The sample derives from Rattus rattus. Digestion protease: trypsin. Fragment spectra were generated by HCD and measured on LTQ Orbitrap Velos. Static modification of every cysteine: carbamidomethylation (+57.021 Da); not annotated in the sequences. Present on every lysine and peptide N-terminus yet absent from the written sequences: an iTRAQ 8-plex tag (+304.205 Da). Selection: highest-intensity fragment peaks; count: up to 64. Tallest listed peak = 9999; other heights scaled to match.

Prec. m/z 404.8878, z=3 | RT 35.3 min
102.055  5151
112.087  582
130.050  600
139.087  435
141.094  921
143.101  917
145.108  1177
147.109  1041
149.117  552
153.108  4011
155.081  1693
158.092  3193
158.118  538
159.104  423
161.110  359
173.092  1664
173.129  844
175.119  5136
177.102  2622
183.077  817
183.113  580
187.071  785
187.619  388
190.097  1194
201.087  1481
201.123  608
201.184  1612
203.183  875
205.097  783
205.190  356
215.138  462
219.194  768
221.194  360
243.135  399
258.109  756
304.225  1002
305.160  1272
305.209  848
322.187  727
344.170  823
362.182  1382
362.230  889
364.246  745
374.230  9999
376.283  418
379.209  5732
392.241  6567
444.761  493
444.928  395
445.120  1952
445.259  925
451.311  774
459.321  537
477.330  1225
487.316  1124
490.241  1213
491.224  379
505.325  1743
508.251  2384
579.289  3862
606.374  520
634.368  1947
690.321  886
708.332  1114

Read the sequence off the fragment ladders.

The precursor at m/z 404.8878, charge 3+, has a neutral mass of 1211.642 Da.

y ladder as read from the C-terminus, with water plus a proton (19.018) as the base:
y1 175.119: +156.101 = R
y2 322.187: +147.068 = F
y3 379.209: +57.022 = G
y4 508.251: +129.042 = E
y5 579.289: +71.038 = A
y6 708.332: +129.043 = E
From the final y ion to the whole peptide (MH+): 504.32 = a gap that could be L/I + S, or T + V, after taking off the terminal +304.21

b series, N-terminal residue first, counted from a proton (1.007):
b1 392.241: +391.234 = S with the terminal +304.21
b2 505.325: +113.084 = L/I
b3 634.368: +129.043 = E

Record: peptide SLEAEGFR, matched; mass 1211.645 Da, calculated. Telling L from I takes more than these masses.

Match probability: 99%
Fragment ions: y1 +R = 175.119, y2 +F = 322.187, y3 +G = 379.209, y4 +E = 508.251, y5 +A = 579.289, y6 +E = 708.332, b1 +S = 392.241, b2 +L = 505.325, b3 +E = 634.368, y1-17 = 158.092, y2-17 = 305.160, y3-17 = 362.182, y4-18 = 490.241, y4-17 = 491.224, y6-18 = 690.321, b2-18 = 487.316, a1 = 364.246, a2 = 477.330, a3 = 606.374, EA-28 internal = 173.092, GF-28 internal = 177.102, EA-18 internal = 183.077, EG internal = 187.071, EA internal = 201.087, GF internal = 205.097, LE-28 internal = 215.138, LE internal = 243.135, AEG internal = 258.109, immonium E = 102.055, immonium R-17 = 112.087, cleaved tag = 305.209